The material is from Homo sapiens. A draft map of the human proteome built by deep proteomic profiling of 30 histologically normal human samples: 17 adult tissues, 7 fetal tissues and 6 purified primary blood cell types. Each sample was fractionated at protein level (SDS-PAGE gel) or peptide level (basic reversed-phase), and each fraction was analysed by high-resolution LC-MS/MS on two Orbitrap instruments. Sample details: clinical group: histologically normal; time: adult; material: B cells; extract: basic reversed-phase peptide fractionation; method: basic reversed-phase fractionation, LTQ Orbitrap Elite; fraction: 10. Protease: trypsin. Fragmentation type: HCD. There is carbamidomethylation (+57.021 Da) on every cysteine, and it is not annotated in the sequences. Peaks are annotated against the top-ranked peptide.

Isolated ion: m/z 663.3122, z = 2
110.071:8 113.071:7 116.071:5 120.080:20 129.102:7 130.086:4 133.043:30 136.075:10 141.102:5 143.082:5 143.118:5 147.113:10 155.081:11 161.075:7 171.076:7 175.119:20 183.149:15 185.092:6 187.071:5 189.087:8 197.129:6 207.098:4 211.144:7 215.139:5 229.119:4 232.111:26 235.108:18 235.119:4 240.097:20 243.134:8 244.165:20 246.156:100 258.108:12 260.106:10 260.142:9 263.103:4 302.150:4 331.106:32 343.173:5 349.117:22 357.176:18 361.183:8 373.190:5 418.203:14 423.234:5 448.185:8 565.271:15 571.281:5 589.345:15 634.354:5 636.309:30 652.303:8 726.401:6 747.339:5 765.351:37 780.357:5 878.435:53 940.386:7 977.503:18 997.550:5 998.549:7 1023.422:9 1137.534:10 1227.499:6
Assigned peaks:
ion	m/z
y_1	175.119
y_2	246.156
y_3	361.183
y_4	418.203
y_5	565.271
y_6	636.309
y_7	765.351
y_8	878.435
y_9	977.503
y_10	1137.534
b_2	189.087
b_3	349.117
b_4	448.185
y_3-H2O	343.173
y_7-H2O	747.339
b_2-H2O	171.076
b_3-H2O	331.106
N(+0.98)A internal	187.071
LE-CO internal	215.139
CV-CO internal	232.111
LE internal	243.134
CV internal	260.106
CVL internal	373.190
immonium F	120.080
immonium C(cam)	133.043
Best candidate: STCVLEAFGN(+0.98)AR (prob. 99%)
Calculated monoisotopic mass: 1324.6082 Da
Bonds covered: 10 of 11
From protein: Unconventional myosin-Ig (MYO1G, B0I1T2)
Taxon: Homo sapiens